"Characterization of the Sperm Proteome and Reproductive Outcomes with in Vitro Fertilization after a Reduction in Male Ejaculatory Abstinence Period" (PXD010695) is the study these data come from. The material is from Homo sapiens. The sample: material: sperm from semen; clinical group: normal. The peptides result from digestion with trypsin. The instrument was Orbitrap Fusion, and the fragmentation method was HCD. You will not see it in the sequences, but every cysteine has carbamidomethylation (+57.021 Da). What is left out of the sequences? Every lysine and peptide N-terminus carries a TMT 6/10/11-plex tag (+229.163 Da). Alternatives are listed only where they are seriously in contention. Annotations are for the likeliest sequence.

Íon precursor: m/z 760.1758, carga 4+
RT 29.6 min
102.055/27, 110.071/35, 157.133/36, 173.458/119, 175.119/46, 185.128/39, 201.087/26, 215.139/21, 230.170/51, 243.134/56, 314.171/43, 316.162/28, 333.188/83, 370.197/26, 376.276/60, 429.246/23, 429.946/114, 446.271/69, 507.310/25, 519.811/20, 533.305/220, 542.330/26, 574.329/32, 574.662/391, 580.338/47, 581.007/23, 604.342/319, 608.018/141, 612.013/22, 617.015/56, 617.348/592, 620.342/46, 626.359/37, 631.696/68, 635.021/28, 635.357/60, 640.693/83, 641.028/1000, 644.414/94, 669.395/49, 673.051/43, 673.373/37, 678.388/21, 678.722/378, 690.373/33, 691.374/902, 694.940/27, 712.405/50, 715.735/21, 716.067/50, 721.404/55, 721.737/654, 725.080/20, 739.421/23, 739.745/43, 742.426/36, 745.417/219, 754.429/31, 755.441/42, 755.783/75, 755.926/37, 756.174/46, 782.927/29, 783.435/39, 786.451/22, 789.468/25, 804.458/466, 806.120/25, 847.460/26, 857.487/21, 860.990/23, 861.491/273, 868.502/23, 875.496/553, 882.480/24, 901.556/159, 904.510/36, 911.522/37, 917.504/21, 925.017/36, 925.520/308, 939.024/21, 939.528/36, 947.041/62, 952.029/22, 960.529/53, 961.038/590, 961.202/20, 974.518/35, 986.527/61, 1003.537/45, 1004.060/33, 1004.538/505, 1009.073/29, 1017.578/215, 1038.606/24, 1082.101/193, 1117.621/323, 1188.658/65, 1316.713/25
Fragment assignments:
y1 175.119
y3 333.188
y4 446.271
y5 533.305
y6 604.342
y7 691.374
y8 804.458
y9 875.496
y10 1004.538
y11 1117.621
y12 1188.658
y13 1316.713
b5^2 644.414
b5^3 429.946
b6^2 694.940
b7^3 507.310
b9^2 861.491
b9^3 574.662
b10^2 925.520
b10^3 617.348
b11^2 961.038
b11^3 641.028
b12^2 1017.578
b12^3 678.722
b13^2 1082.101
b13^3 721.737
b14^3 745.417
y3-NH3 316.162
y4-NH3 429.246
y8-H2O 786.451
y9-H2O 857.487
y10-H2O 986.527
b11-H2O^2 952.029
b12-NH3^2 1009.073
prec-NH3^4 755.926
int AL-CO 157.133
int AL 185.128
int EA 201.087
int LE-CO 215.139
int LE 243.134
int ALE 314.171
Imm-E 102.055
whole tag 230.170
prec-NH3^4+i 756.174
Suggested sequence: KVEKDTMSDQALEALSASLGTR [near certain, 99%]
Mods: only the fixed ones
Precursor error: +0.2 ppm
Share of listed intensity explained: 79%
Bond coverage: 15 of 21
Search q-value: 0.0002
Protein match: Calpastatin (CAST, P20810)
Taxon: Homo sapiens
Observed mass: 3036.674 Da